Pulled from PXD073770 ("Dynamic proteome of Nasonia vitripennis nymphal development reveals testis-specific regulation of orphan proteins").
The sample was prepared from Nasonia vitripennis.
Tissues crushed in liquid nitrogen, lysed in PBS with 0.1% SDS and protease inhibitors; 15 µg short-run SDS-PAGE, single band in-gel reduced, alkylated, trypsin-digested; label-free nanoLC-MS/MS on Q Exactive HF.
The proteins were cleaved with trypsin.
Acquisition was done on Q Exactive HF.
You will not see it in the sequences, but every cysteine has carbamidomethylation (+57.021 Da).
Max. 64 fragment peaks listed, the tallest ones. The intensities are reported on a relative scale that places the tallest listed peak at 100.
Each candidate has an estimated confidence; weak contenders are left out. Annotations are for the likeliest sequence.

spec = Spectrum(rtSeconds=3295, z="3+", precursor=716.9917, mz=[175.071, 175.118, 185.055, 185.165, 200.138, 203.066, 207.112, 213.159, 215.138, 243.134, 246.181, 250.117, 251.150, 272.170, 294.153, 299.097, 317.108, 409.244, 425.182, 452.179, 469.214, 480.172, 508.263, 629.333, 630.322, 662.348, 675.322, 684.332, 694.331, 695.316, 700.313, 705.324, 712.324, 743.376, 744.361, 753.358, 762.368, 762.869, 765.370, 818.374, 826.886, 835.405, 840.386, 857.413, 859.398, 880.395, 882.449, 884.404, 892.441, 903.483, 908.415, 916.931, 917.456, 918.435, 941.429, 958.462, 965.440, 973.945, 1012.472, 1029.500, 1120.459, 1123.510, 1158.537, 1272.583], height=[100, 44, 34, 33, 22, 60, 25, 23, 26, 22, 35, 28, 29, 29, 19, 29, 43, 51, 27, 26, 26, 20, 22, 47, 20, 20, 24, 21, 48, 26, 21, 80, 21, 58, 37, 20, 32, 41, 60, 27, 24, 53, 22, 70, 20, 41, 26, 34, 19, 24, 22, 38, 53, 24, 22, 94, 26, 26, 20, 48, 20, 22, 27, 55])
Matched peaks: {"a(2)": 175.071, "b(2)-H2O": 185.055, "b(2)": 203.066, "y(2)": 246.181, "internal LH": 251.150, "b(3)-H2O": 299.097, "b(3)": 317.108, "y(3)": 409.244, "internal NYF": 425.182, "a(4)": 452.179, "b(4)": 480.172, "y(5)": 629.333, "y(12)++": 705.324, "y(6)": 743.376, "y(13)-NH3++": 753.358, "y(14)-NH3++": 826.886, "y(14)++": 835.405, "y(7)-NH3": 840.386, "y(7)": 857.413, "y(15)-NH3++": 908.415, "y(15)++": 916.931, "y(8)-NH3": 941.429, "y(8)": 958.462, "y(16)-NH3++": 965.440, "y(16)++": 973.945, "y(9)-NH3": 1012.472, "y(9)": 1029.500, "b(9)": 1120.459, "y(10)": 1158.537, "y(11)": 1272.583}
Candidate: DSNYFLHNEATNNGYYVK [99%]
Mods: none | Calculated mass: 2147.9548 Da | Bonds covered: 13 of 17 | Taxon: Nasonia vitripennis